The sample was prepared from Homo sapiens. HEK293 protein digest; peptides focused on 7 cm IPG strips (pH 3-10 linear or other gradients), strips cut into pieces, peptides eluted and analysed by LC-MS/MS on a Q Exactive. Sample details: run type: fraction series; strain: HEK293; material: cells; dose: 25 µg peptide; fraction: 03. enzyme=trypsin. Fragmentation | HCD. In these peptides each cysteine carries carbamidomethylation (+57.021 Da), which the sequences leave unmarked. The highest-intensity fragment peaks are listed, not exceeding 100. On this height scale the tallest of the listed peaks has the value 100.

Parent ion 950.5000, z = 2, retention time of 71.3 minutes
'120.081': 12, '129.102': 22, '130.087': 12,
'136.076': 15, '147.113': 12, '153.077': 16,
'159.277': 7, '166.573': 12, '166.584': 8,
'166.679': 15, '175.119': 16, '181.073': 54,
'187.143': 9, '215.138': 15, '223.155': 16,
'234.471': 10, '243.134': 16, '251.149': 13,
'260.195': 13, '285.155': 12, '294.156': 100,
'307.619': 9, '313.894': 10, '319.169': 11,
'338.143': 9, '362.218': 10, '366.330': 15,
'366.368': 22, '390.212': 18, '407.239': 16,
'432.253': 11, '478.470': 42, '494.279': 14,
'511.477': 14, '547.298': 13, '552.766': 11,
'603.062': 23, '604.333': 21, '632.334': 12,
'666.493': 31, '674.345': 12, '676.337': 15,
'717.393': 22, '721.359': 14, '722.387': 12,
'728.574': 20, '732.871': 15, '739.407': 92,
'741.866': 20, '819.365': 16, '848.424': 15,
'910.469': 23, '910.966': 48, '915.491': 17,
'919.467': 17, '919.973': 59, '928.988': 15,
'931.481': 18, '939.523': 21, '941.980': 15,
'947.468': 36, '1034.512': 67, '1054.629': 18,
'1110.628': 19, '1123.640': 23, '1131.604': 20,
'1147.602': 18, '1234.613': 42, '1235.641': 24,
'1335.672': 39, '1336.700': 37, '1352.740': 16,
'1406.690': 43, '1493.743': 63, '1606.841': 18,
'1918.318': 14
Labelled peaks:
- 175.119: y1 +R
- 319.169: y3 +GS
- 432.253: y4 +L
- 947.468: y9
- 1034.512: y10 +S
- 1147.602: y11 +L
- 1234.613: y12 +S
- 1335.672: y13 +T
- 1406.690: y14 +A
- 1493.743: y15 +S
- 1606.841: y16 +I
- 181.073: b1 +(+43.01)-H
- 294.156: b2 +I
- 407.239: b3 +I
- 494.279: b4 +S
- 547.298: b5-18
- 153.077: a1
- 941.980: parent-17(2+)
Top candidate: (+43.01)-HIISATSLSTSPTELGSR [secure]
Chemical formula: C79H134N24O30
Mass error: +8.2 ppm
Matched intensity: 35%
Backbone bonds with an ion: 12 of 17
From protein: Protein PRRC2B (PRRC2B, Q5JSZ5)
Species: Homo sapiens
Observed mass: 1898.985 Da